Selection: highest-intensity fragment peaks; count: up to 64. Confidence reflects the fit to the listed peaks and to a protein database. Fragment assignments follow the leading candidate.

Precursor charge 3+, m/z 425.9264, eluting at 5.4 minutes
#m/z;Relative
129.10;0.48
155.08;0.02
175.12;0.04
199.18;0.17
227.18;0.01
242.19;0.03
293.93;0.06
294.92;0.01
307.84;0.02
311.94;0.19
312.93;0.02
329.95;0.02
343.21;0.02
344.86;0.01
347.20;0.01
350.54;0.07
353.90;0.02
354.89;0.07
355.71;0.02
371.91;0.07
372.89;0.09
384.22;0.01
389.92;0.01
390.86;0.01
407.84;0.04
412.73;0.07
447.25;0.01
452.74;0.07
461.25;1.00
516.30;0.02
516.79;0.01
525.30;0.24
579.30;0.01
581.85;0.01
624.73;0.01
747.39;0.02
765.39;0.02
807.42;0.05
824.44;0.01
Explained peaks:
- 155.08: int(PG)
- 175.12: y1
- 199.18: a2
- 227.18: b2
- 242.19: int(IK)
- 307.84: y10^3+
- 343.21: y3
- 347.20: y7-NH3^2+
- 350.54: y11^3+
- 355.71: y7^2+
- 384.22: y8^2+
- 412.73: y9^2+
- 452.74: y10-NH3^2+
- 461.25: y10^2+
- 516.79: y11-NH3^2+
- 525.30: y11^2+
- 581.85: y12^2+
- 807.42: y9-NH3
- 824.44: y9
Candidates:
1) LIKPGGPGGRPAR	confident, 99%
PTMs: none
Calculated monoisotopic mass: 1274.7571 Da
Precursor error: +0.2 ppm
Cleavages seen: 8 of 12
Protein match: Myosin-1 (SMACR_05008, A0A8S8ZZM2)
Location: 985-997
Stretches of unproven order: P7-R10, P11-A12

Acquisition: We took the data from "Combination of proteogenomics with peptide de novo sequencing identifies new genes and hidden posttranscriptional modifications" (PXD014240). Sample from Sordaria macrospora. Digestion was done with trypsin.